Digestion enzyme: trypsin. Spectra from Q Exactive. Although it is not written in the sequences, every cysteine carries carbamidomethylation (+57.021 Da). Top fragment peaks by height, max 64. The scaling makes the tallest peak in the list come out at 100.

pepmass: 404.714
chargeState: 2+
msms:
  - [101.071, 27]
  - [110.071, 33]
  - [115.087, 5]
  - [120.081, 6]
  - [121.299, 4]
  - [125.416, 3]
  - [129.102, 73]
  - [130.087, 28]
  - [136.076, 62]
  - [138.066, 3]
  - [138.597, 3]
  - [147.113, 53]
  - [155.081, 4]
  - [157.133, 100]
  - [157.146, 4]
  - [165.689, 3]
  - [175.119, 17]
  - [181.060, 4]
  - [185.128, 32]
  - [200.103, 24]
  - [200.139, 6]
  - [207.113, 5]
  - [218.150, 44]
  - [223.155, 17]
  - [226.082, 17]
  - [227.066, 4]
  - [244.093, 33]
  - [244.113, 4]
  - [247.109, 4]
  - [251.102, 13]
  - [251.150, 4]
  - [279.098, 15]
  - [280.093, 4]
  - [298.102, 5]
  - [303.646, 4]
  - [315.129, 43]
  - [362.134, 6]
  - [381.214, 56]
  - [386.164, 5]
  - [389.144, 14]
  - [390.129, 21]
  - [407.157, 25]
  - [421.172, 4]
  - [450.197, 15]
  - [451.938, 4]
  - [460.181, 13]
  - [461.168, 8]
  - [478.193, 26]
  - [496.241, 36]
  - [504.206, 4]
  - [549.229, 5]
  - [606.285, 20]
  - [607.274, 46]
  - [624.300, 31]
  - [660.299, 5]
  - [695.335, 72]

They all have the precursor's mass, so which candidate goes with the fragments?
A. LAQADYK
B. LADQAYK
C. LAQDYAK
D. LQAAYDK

LAQDYAK, option C. Ion matches (b and y): 5 for A, 5 for B, 7 for C and 3 for D.

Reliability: 0.99
Assigned peaks:
m/z 101.071: imm Q
m/z 129.102: y1-H2O
m/z 130.087: y1-NH3
m/z 136.076: imm Y
m/z 147.113: y1
m/z 157.133: a2
m/z 185.128: b2
m/z 200.103: internal AQ
m/z 200.139: y2-H2O
m/z 218.150: y2
m/z 244.093: internal QD
m/z 251.102: internal DY-CO
m/z 279.098: internal DY
m/z 303.646: y5-H2O²⁺
m/z 315.129: internal AQD
m/z 381.214: y3
m/z 407.157: internal QDY
m/z 478.193: internal AQDY
m/z 496.241: y4
m/z 606.285: y5-H2O
m/z 607.274: y5-NH3
m/z 624.300: y5
m/z 695.335: y6